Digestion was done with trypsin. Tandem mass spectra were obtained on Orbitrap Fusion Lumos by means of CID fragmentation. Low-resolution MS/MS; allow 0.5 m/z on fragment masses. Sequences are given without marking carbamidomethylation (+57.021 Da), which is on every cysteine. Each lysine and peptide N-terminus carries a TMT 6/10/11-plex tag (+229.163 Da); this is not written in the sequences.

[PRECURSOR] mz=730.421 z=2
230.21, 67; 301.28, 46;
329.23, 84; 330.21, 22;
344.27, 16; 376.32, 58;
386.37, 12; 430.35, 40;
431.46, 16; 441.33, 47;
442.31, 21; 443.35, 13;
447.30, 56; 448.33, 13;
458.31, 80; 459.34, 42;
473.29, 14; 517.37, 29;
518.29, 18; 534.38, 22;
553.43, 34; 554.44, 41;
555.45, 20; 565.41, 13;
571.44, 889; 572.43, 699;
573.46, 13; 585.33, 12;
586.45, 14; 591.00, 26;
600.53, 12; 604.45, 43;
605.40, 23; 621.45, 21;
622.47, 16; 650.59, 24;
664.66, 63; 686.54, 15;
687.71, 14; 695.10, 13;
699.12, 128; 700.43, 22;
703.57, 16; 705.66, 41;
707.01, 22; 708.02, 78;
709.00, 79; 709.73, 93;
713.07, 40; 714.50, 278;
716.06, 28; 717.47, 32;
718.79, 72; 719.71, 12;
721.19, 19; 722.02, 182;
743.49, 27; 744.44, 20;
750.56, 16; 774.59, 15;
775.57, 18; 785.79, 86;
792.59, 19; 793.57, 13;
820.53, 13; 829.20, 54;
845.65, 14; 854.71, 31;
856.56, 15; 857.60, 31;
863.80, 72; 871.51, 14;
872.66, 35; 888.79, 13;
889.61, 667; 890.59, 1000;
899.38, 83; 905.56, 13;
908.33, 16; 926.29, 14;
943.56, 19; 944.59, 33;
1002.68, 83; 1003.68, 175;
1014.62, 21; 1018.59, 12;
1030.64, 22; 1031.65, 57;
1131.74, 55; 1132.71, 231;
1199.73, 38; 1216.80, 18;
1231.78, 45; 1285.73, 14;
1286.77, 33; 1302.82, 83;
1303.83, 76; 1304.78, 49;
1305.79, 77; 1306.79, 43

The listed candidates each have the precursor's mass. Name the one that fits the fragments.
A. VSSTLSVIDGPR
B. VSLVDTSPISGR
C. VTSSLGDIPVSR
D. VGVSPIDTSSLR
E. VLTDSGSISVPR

C

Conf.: 99%
Labelled peaks:
a1+: 301.28
b1+: 329.23
b2+: 430.35
b2+ 13C: 431.46
y4-NH3+: 441.33
y4+: 458.31
b3+: 517.37
y5-H2O+: 553.43
y5-NH3+: 554.44
y5-NH3+ 13C: 555.45
y5+: 571.44
b4+: 604.45
b5+: 717.47
y7+: 743.49
b7+: 889.61
b8+: 1002.68
y10+: 1030.64
y11+: 1131.74